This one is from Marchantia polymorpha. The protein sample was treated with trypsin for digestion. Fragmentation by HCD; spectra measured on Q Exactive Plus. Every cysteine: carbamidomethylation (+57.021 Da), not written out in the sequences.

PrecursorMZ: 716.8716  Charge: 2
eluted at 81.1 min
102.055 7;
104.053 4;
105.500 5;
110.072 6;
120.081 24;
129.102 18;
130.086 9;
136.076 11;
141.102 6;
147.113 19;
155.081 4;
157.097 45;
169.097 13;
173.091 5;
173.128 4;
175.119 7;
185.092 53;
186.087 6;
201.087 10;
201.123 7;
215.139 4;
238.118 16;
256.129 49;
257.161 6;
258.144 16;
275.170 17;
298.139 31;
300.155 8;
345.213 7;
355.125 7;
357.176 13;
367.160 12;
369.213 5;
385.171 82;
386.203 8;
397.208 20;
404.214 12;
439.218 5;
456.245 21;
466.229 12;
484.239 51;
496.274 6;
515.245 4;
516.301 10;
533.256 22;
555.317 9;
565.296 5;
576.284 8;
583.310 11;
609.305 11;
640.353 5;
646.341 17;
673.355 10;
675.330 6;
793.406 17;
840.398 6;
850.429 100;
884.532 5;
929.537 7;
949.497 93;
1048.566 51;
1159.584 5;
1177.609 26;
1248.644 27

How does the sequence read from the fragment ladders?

Given a precursor m/z of 716.8716 and a charge of 2+, the neutral mass equals 1431.729 Da.

y series, C-terminal residue first, counted from water plus a proton (19.018):
y1 147.113: +128.095 = K
y2 275.170: +128.057 = Q
y3 404.214: +129.044 = E
y4 533.256: +129.042 = E
y5 646.341: +113.085 = L/I
y6 793.406: +147.065 = F
y7 850.429: +57.023 = G
y8 949.497: +99.068 = V
y9 1048.566: +99.069 = V
y10 1177.609: +129.043 = E
y11 1248.644: +71.035 = A
From the final y ion to the whole peptide (MH+): 184.09 = a gap that may be P + S (this step gives no order)

b ions, from the N-terminus, starting at a proton (1.007):
b2 185.092: +184.085 = a gap that may be P + S (this step gives no order)
b3 256.129: +71.037 = A
b4 385.171: +129.042 = E
b5 484.239: +99.068 = V
b6 583.310: +99.071 = V

Putting the steps together: <184.085>AEVVGFLEEQK. This is not a full sequence. L is written for L/I.

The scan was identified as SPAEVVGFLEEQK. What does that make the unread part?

- SP: calculated 184.085, observed 184.085
The whole peptide comes to 1431.725 Da, against 1431.729 measured.

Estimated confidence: 99%
Explained peaks:
m/z 147.113: y1+ +K
m/z 275.170: y2+ +Q
m/z 404.214: y3+ +E
m/z 533.256: y4+ +E
m/z 646.341: y5+ +L
m/z 793.406: y6+ +F
m/z 397.208: y6++
m/z 850.429: y7+ +G
m/z 949.497: y8+ +V
m/z 1048.566: y9+ +V
m/z 1177.609: y10+ +E
m/z 1248.644: y11+ +A
m/z 673.355: y12++ +P
m/z 185.092: b2+ +SP
m/z 256.129: b3+ +A
m/z 385.171: b4+ +E
m/z 484.239: b5+ +V
m/z 583.310: b6+ +V
m/z 129.102: y1-H2O+
m/z 130.086: y1-NH3+
m/z 257.161: y2-H2O+
m/z 258.144: y2-NH3+
m/z 386.203: y3-H2O+
m/z 515.245: y4-H2O+
m/z 238.118: b3-H2O+
m/z 367.160: b4-H2O+
m/z 466.229: b5-H2O+
m/z 565.296: b6-H2O+
m/z 157.097: a2+
m/z 357.176: a4+
m/z 456.245: a5+
m/z 555.317: a6+
m/z 141.102: internal PA-CO
m/z 169.097: internal PA
m/z 173.091: internal AE-CO
m/z 201.087: internal AE
m/z 298.139: internal PAE
m/z 300.155: internal AEV
m/z 496.274: internal PAEVV
m/z 102.055: immonium E
m/z 120.081: immonium F